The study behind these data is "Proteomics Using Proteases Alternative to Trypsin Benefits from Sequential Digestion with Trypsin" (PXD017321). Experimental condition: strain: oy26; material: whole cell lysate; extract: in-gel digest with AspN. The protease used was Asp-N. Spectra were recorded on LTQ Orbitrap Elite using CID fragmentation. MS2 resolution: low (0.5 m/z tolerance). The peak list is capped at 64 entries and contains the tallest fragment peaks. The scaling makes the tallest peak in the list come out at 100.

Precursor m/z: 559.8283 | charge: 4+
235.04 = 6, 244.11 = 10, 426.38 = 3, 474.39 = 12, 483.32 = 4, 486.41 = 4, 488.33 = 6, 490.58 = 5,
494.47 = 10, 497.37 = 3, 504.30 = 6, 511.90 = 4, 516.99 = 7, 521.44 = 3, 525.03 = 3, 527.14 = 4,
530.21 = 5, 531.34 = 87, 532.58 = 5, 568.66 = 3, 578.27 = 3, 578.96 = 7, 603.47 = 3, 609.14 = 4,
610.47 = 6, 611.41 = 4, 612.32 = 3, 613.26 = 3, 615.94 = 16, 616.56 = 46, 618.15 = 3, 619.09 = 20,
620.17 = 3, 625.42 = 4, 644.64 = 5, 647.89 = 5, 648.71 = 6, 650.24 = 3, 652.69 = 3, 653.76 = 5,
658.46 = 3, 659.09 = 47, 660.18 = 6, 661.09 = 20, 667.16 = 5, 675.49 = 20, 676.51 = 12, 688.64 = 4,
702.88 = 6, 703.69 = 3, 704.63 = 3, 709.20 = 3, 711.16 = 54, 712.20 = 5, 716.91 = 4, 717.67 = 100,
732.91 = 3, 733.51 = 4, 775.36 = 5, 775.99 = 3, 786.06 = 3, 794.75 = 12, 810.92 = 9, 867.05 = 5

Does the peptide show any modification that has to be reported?
Negative.

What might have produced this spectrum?
- DFKLIAKALGRLGTTYQKRG, 0.99

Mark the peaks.
y4: 488.33
y11 2+: 619.09
y12 2+: 675.49
y13 2+: 711.16
y13 3+: 474.39
y15 2+: 810.92
y18 3+: 659.09
b4: 504.30

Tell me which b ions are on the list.
b4.